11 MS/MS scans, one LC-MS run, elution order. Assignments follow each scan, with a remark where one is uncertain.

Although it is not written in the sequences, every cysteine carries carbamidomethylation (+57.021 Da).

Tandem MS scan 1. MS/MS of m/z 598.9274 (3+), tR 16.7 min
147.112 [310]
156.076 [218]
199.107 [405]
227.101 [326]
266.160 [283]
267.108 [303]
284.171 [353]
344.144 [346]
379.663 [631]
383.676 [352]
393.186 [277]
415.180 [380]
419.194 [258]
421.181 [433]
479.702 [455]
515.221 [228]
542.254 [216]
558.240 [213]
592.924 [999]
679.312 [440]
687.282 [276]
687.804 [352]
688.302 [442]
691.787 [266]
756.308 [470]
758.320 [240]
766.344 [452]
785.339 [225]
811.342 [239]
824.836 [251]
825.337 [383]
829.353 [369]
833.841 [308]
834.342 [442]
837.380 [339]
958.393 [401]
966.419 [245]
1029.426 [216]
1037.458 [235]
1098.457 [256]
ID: [Delta:H(2)C(2)]-EAGHHEAAEASHEEHK - 90%
Modifications: an acetaldehyde adduct on the N-terminus | Explained intensity: 91%
Peak labels:
147.112 [310] y1
156.076 [218] ?
199.107 [405] a2
227.101 [326] b2
266.160 [283] y2-H2O
267.108 [303] int(HE)
284.171 [353] y2
344.144 [346] b6^2
379.663 [631] b7^2
383.676 [352] y6^2
393.186 [277] a4
415.180 [380] b8^2
419.194 [258] y7^2
421.181 [433] b4
479.702 [455] b9^2
515.221 [228] b10^2
542.254 [216] y4
558.240 [213] b5
592.924 [999] p-H2O^3
679.312 [440] y5
687.282 [276] b6
687.804 [352] y12^2
688.302 [442] y12^2 isotope
691.787 [266] b13^2
756.308 [470] b14^2
758.320 [240] b7
766.344 [452] y6
785.339 [225] ?
811.342 [239] b8-H2O
824.836 [251] b15^2
825.337 [383] b15^2 isotope
829.353 [369] b8
833.841 [308] ?
834.342 [442] ?
837.380 [339] y7
958.393 [401] b9
966.419 [245] y8
1029.426 [216] b10
1037.458 [235] y9
1098.457 [256] b11-H2O

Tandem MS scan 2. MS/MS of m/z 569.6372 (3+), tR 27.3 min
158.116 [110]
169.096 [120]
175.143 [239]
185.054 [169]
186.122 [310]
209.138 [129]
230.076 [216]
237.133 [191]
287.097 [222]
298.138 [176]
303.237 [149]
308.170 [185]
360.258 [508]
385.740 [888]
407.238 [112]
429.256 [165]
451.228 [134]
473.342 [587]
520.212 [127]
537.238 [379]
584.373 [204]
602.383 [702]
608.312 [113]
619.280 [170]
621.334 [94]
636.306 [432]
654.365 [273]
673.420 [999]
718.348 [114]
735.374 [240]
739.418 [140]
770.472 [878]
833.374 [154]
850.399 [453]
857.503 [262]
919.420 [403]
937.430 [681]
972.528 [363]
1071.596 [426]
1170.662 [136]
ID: DNGIHVVDSPAEIGKK[Dimethyl] - 60% / DNGIHVVDSPAEIGK[Dimethyl]K - 30%
Positional isomers that this scan does not fully resolve.
Peak labels (first sequence):
158.116 [110] y1-NH3
169.096 [120] int(PA)
175.143 [239] y1
185.054 [169] ?
186.122 [310] int(GK)
209.138 [129] int(HV-CO)
230.076 [216] b2
237.133 [191] int(HV)
287.097 [222] b3
298.138 [176] int(PAE)
303.237 [149] y2
308.170 [185] int(GIH)
360.258 [508] y3
385.740 [888] y7^2
407.238 [112] int(GIHV)
429.256 [165] y8^2
451.228 [134] int(HVVD)
473.342 [587] y4
520.212 [127] b5-NH3
537.238 [379] b5
584.373 [204] y5-H2O
602.383 [702] y5
608.312 [113] a6
619.280 [170] b6-NH3
621.334 [94] ?
636.306 [432] b6
654.365 [273] y12^2
673.420 [999] y6
718.348 [114] b7-NH3
735.374 [240] b7
739.418 [140] y14^2
770.472 [878] y7
833.374 [154] b8-NH3
850.399 [453] b8
857.503 [262] y8
919.420 [403] b9-H2O
937.430 [681] b9
972.528 [363] y9
1071.596 [426] y10
1170.662 [136] y11

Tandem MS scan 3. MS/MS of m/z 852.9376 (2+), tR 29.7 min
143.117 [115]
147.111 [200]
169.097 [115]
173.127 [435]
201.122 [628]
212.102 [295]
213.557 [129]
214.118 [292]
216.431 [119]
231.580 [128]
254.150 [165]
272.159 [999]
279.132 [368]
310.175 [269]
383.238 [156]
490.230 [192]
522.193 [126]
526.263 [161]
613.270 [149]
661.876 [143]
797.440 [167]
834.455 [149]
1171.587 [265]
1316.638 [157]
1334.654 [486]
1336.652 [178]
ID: TVAVYSTADAE[Methyl]SLHVK - 35% / anything else - 65%
Peak labels:
143.117 [115] ?
147.111 [200] y1
169.097 [115] ?
173.127 [435] a2
201.122 [628] b2
212.102 [295] ?
213.557 [129] ?
214.118 [292] ?
216.431 [119] ?
231.580 [128] ?
254.150 [165] b3-H2O
272.159 [999] b3
279.132 [368] ?
310.175 [269] ?
383.238 [156] y3
490.230 [192] ?
522.193 [126] ?
526.263 [161] ?
613.270 [149] ?
661.876 [143] ?
797.440 [167] y7
834.455 [149] ?
1171.587 [265] y11
1316.638 [157] y12-H2O
1334.654 [486] y12
1336.652 [178] ?

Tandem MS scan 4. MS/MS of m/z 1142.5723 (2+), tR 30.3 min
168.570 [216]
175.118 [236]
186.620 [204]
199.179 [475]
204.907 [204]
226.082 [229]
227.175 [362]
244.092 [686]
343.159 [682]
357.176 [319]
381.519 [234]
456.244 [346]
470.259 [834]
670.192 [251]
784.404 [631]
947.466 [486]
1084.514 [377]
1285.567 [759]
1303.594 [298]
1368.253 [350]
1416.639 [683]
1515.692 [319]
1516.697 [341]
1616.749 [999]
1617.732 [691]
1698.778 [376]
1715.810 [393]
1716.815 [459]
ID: IINEVVTVNW[Dioxidation]HYHTSGLNR - 90%
Modifications: dioxidation on W10 | Formula: C101H154N30O31 | Explained intensity: 77%
Peak labels:
168.570 [216] ?
175.118 [236] y1
186.620 [204] ?
199.179 [475] a2
204.907 [204] ?
226.082 [229] int(NE-H2O)
227.175 [362] b2
244.092 [686] int(NE)
343.159 [682] int(NEV)
357.176 [319] int(INE)
381.519 [234] ?
456.244 [346] int(INEV)
470.259 [834] b4
670.192 [251] ?
784.404 [631] y7
947.466 [486] y8
1084.514 [377] ?
1285.567 [759] y10-NH3
1303.594 [298] ?
1368.253 [350] ?
1416.639 [683] y11
1515.692 [319] y12
1516.697 [341] y12 isotope
1616.749 [999] y13
1617.732 [691] ?
1698.778 [376] y14-NH3
1715.810 [393] y14
1716.815 [459] y14 isotope

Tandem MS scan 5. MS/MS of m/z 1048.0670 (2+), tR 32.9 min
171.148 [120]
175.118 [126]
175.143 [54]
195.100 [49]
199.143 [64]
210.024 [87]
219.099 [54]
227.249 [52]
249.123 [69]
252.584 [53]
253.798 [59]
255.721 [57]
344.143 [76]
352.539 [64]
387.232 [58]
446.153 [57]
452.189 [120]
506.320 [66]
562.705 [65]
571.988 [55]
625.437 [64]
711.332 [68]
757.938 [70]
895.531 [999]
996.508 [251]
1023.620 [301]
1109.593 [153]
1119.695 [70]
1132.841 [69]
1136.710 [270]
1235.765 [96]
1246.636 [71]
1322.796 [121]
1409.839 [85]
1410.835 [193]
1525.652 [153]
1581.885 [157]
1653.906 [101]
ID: VVEDAGDSSVLKPGQIISPR[Dimethyl] - 30% / anything else - 70%
Peak labels:
171.148 [120] a2
175.118 [126] ?
175.143 [54] ?
195.100 [49] ?
199.143 [64] b2
210.024 [87] ?
219.099 [54] ?
227.249 [52] ?
249.123 [69] ?
252.584 [53] ?
253.798 [59] ?
255.721 [57] ?
344.143 [76] int(VED)
352.539 [64] ?
387.232 [58] y3
446.153 [57] ?
452.189 [120] ?
506.320 [66] ?
562.705 [65] ?
571.988 [55] ?
625.437 [64] ?
711.332 [68] ?
757.938 [70] ?
895.531 [999] y8
996.508 [251] ?
1023.620 [301] y9
1109.593 [153] ?
1119.695 [70] ?
1132.841 [69] ?
1136.710 [270] y10
1235.765 [96] y11
1246.636 [71] ?
1322.796 [121] y12
1409.839 [85] y13
1410.835 [193] ?
1525.652 [153] ?
1581.885 [157] y15
1653.906 [101] ?

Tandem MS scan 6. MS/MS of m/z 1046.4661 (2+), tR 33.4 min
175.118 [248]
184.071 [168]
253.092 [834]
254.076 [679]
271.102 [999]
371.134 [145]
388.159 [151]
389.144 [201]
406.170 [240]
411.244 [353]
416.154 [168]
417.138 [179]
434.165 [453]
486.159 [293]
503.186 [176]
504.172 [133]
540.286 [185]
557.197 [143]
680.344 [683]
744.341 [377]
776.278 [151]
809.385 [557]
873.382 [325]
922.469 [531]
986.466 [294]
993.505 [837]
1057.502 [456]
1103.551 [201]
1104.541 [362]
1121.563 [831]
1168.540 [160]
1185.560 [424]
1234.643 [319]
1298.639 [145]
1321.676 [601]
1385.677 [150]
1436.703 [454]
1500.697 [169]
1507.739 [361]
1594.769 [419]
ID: [Acetyl]-NNYSADSIQALEGM[Oxidation]EHVR - 55% / anything else - 45%
Peak labels:
175.118 [248] y1
184.071 [168] ?
253.092 [834] b2-H2O
254.076 [679] b2-NH3
271.102 [999] b2
371.134 [145] ?
388.159 [151] ?
389.144 [201] ?
406.170 [240] a3
411.244 [353] y3
416.154 [168] b3-H2O
417.138 [179] b3-NH3
434.165 [453] b3
486.159 [293] ?
503.186 [176] b4-H2O
504.172 [133] b4-NH3
540.286 [185] y4
557.197 [143] ?
680.344 [683] y6-CH4SO
744.341 [377] y6
776.278 [151] b7-H2O
809.385 [557] y7-CH4SO
873.382 [325] y7
922.469 [531] y8-CH4SO
986.466 [294] y8
993.505 [837] y9-CH4SO
1057.502 [456] y9
1103.551 [201] ?
1104.541 [362] ?
1121.563 [831] y10-CH4SO
1168.540 [160] y10-NH3
1185.560 [424] y10
1234.643 [319] y11-CH4SO
1298.639 [145] y11
1321.676 [601] y12-CH4SO
1385.677 [150] y12
1436.703 [454] y13-CH4SO
1500.697 [169] y13
1507.739 [361] y14-CH4SO
1594.769 [419] y15-CH4SO

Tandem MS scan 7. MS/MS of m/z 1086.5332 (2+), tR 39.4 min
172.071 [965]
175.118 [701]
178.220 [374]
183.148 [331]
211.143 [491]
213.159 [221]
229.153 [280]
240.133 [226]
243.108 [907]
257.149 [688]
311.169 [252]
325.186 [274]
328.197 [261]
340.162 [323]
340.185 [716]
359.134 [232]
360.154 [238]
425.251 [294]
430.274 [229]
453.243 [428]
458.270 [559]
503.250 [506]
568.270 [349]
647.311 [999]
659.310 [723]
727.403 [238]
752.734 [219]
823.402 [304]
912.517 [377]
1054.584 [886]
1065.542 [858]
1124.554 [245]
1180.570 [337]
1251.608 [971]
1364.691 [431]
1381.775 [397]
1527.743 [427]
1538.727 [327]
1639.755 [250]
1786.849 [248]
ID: AAYPLEYIADNKFW[Dioxidation]PSVR - 40% / anything else - 60%
Peak labels:
172.071 [965] ?
175.118 [701] y1
178.220 [374] ?
183.148 [331] ?
211.143 [491] ?
213.159 [221] ?
229.153 [280] ?
240.133 [226] ?
243.108 [907] ?
257.149 [688] ?
311.169 [252] ?
325.186 [274] ?
328.197 [261] ?
340.162 [323] ?
340.185 [716] int(PLE)
359.134 [232] ?
360.154 [238] ?
425.251 [294] ?
430.274 [229] ?
453.243 [428] ?
458.270 [559] y4
503.250 [506] int(YPLE)
568.270 [349] ?
647.311 [999] ?
659.310 [723] y5-NH3
727.403 [238] ?
752.734 [219] ?
823.402 [304] y6
912.517 [377] ?
1054.584 [886] ?
1065.542 [858] y8
1124.554 [245] ?
1180.570 [337] y9
1251.608 [971] y10
1364.691 [431] y11
1381.775 [397] ?
1527.743 [427] y12
1538.727 [327] ?
1639.755 [250] y13-NH3
1786.849 [248] ?

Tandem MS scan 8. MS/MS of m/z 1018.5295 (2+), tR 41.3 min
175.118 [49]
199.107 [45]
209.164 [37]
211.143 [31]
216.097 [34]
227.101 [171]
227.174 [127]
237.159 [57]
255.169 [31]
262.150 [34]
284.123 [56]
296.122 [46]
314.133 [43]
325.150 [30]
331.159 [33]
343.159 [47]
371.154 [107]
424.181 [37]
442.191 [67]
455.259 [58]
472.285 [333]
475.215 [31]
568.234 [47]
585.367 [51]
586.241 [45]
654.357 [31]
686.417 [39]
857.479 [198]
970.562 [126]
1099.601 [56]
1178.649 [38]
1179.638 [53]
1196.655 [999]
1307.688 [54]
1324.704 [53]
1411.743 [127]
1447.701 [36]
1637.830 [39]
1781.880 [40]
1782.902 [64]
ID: [Acetyl]-LVSGPESQPEIGNTLPLSR - 85% / anything else - 15%
Modifications: acetylation on the N-terminus | Formula: C88H146N24O31 | Explained intensity: 88%
Peak labels:
175.118 [49] y1
199.107 [45] int(PE-CO)
209.164 [37] ?
211.143 [31] int(LP)
216.097 [34] int(SQ)
227.101 [171] int(PE)
227.174 [127] a2
237.159 [57] b2-H2O
255.169 [31] b2
262.150 [34] y2
284.123 [56] int(GPE)
296.122 [46] int(PES-H2O)
314.133 [43] int(PES)
325.150 [30] ?
331.159 [33] ?
343.159 [47] ?
371.154 [107] int(SGPE)
424.181 [37] ?
442.191 [67] int(PESQ)
455.259 [58] y4-NH3
472.285 [333] y4
475.215 [31] ?
568.234 [47] ?
585.367 [51] y5
586.241 [45] ?
654.357 [31] ?
686.417 [39] y6
857.479 [198] y8
970.562 [126] y9
1099.601 [56] y10
1178.649 [38] y11-H2O
1179.638 [53] y11-NH3
1196.655 [999] y11
1307.688 [54] y12-NH3
1324.704 [53] y12
1411.743 [127] y13
1447.701 [36] ?
1637.830 [39] y15
1781.880 [40] y17
1782.902 [64] ?

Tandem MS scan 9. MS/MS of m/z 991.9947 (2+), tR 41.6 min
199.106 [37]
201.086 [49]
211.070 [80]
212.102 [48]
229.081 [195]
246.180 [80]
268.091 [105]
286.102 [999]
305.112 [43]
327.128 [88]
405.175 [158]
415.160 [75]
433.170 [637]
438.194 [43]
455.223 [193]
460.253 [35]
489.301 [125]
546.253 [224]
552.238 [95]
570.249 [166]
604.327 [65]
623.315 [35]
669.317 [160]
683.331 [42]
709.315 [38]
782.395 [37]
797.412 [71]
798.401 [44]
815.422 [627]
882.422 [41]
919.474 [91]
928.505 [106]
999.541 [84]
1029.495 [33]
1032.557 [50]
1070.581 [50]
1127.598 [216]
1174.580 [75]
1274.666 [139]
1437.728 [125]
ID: [Acetyl]-DAGFIYFGAALPNDKDVK - 85% / anything else - 15%
Modifications: acetylation on the N-terminus | Formula: C92H135N21O28 | Explained intensity: 88%
Peak labels:
199.106 [37] ?
201.086 [49] a2
211.070 [80] b2-H2O
212.102 [48] int(PN)
229.081 [195] b2
246.180 [80] y2
268.091 [105] b3-H2O
286.102 [999] b3
305.112 [43] ?
327.128 [88] int(PND)
405.175 [158] a4
415.160 [75] b4-H2O
433.170 [637] b4
438.194 [43] ?
455.223 [193] int(PNDK)
460.253 [35] ?
489.301 [125] y4
546.253 [224] b5
552.238 [95] ?
570.249 [166] int(PNDKD)
604.327 [65] y5
623.315 [35] ?
669.317 [160] int(PNDKDV)
683.331 [42] ?
709.315 [38] b6
782.395 [37] ?
797.412 [71] y7-H2O
798.401 [44] y7-NH3
815.422 [627] y7
882.422 [41] ?
919.474 [91] ?
928.505 [106] y8
999.541 [84] y9
1029.495 [33] ?
1032.557 [50] ?
1070.581 [50] y10
1127.598 [216] y11
1174.580 [75] ?
1274.666 [139] y12
1437.728 [125] y13

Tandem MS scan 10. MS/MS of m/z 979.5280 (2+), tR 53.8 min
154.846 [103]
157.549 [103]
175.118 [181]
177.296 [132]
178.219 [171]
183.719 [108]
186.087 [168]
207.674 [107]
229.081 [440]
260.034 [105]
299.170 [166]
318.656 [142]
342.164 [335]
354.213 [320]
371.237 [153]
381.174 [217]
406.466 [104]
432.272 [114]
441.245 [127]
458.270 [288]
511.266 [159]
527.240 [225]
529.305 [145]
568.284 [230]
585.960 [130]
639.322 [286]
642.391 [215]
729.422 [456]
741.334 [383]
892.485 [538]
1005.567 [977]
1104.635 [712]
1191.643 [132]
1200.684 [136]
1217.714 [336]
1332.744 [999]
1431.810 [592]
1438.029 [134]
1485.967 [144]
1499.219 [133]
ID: [Acetyl]-ADLGQVDLVIYSLASPVR - 85% / anything else - 15%
Modifications: acetylation on the N-terminus | Formula: C88H144N22O28 | Explained intensity: 76%
Peak labels:
154.846 [103] ?
157.549 [103] ?
175.118 [181] y1
177.296 [132] ?
178.219 [171] ?
183.719 [108] ?
186.087 [168] int(GQ)
207.674 [107] ?
229.081 [440] b2
260.034 [105] ?
299.170 [166] int(LGQ)
318.656 [142] ?
342.164 [335] b3
354.213 [320] y3-NH3
371.237 [153] y3
381.174 [217] b4-H2O
406.466 [104] ?
432.272 [114] ?
441.245 [127] y4-NH3
458.270 [288] y4
511.266 [159] ?
527.240 [225] b5
529.305 [145] y5
568.284 [230] ?
585.960 [130] ?
639.322 [286] ?
642.391 [215] y6
729.422 [456] y7
741.334 [383] b7
892.485 [538] y8
1005.567 [977] y9
1104.635 [712] y10
1191.643 [132] ?
1200.684 [136] y11-NH3
1217.714 [336] y11
1332.744 [999] y12
1431.810 [592] y13
1438.029 [134] ?
1485.967 [144] ?
1499.219 [133] ?

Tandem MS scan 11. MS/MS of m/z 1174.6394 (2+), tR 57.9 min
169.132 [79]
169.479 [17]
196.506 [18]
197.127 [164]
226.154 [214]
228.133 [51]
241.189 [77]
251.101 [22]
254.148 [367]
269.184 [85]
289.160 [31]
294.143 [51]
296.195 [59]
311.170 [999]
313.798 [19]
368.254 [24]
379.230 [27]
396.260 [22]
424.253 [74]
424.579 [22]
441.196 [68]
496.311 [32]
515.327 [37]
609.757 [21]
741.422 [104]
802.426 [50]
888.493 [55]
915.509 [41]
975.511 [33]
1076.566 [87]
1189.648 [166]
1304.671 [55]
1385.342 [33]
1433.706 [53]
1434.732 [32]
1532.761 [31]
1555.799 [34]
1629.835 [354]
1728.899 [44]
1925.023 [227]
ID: [Delta:H(2)C(2)]-NLGIPVVPVEDITSFPEILGGR - 85% / anything else - 15%
Modifications: an acetaldehyde adduct on the N-terminus | Explained intensity: 85%
Peak labels:
169.132 [79] int(PV-CO)
169.479 [17] ?
196.506 [18] ?
197.127 [164] int(PV)
226.154 [214] a2
228.133 [51] int(LGG)
241.189 [77] ?
251.101 [22] ?
254.148 [367] b2
269.184 [85] ?
289.160 [31] y3
294.143 [51] b3-NH3
296.195 [59] int(PVV)
311.170 [999] b3
313.798 [19] ?
368.254 [24] ?
379.230 [27] ?
396.260 [22] a4
424.253 [74] b4
424.579 [22] ?
441.196 [68] int(PVED)
496.311 [32] ?
515.327 [37] y5
609.757 [21] ?
741.422 [104] y7
802.426 [50] ?
888.493 [55] y8
915.509 [41] ?
975.511 [33] y9
1076.566 [87] y10
1189.648 [166] y11
1304.671 [55] y12
1385.342 [33] ?
1433.706 [53] y13
1434.732 [32] ?
1532.761 [31] ?
1555.799 [34] ?
1629.835 [354] y15
1728.899 [44] y16
1925.023 [227] y18

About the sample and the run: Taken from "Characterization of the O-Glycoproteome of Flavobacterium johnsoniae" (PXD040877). Taxon: Flavobacterium johnsoniae UW101. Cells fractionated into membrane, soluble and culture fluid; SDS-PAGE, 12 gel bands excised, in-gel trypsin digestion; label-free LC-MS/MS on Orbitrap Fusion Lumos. Sample conditions: strain: UW101; material: soluble fraction; extract: SDS-PAGE gel bands, trypsin digest. The protease here was trypsin. Which instrument? Orbitrap Fusion Lumos.